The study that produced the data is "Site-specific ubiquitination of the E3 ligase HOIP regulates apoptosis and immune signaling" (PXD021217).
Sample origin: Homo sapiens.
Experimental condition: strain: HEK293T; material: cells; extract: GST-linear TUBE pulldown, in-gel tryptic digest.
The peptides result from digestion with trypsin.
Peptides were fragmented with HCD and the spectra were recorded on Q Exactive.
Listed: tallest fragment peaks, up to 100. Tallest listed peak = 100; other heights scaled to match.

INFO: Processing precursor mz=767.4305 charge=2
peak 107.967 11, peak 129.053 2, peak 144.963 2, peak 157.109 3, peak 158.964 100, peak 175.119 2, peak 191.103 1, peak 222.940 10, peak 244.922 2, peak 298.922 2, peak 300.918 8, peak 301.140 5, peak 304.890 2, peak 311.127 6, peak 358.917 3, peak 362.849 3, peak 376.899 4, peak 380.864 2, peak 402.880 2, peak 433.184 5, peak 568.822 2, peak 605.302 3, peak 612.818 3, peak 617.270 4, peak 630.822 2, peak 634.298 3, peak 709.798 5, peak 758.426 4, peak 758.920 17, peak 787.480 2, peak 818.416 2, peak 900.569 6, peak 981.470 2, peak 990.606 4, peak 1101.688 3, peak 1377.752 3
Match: RLLAVYALPSW[+31.9898]GR [0.75]; anything else [0.25]
Explained peaks: 175.119 y1 | 634.298 y5 | 818.416 y7 | 981.470 y8 | 1377.752 y12 | 787.480 b7 | 900.569 b8 | 157.109 y1-H2O | 433.184 y3-NH3 | 617.270 y5-NH3 | 758.426 p-H2O^2 | 758.920 p-NH3^2